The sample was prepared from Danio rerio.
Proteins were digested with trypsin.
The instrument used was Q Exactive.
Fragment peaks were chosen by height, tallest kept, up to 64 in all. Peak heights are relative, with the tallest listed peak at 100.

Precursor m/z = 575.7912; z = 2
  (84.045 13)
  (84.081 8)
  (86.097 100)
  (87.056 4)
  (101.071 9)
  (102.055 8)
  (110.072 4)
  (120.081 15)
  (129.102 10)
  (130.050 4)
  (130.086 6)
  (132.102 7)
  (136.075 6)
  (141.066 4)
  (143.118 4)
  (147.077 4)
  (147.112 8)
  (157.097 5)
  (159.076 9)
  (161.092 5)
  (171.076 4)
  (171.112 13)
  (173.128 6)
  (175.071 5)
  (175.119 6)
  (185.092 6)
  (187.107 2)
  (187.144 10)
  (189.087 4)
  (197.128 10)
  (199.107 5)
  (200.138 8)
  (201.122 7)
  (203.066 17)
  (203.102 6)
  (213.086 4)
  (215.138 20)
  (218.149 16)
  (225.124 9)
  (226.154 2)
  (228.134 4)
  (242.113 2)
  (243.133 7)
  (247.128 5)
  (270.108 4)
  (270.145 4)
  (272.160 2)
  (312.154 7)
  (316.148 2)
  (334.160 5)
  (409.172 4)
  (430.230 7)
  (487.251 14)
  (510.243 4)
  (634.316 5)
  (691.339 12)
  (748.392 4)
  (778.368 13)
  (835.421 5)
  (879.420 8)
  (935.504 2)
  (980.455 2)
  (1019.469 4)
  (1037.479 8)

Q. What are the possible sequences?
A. IGTTSGFGPDAK
Confidence in the match: 0.99

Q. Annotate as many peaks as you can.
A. 84.081 immonium K-NH3; 86.097 immonium L/I; 120.081 immonium F; 129.102 y1-H2O; 130.086 y1-NH3; 141.066 GT-H2O internal; 143.118 a2; 147.112 y1; 159.076 GT internal; 161.092 TS-CO internal; 171.076 TS-H2O internal; 171.112 b2; 185.092 PD-CO internal; 189.087 TS internal; 200.138 y2-H2O; 201.122 y2-NH3; 203.102 TT internal; 213.086 PD internal; 218.149 y2; 270.108 GPD internal; 272.160 b3; 316.148 y3-NH3; 430.230 y4; 487.251 y5; 510.243 y11-H2O++; 634.316 y6; 691.339 y7; 778.368 y8; 879.420 y9; 980.455 y10; 1019.469 y11-H2O; 1037.479 y11

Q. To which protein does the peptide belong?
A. Phosphoribosylformylglycinamidine synthase (pfas, Q5TZ72), residues 967 to 978.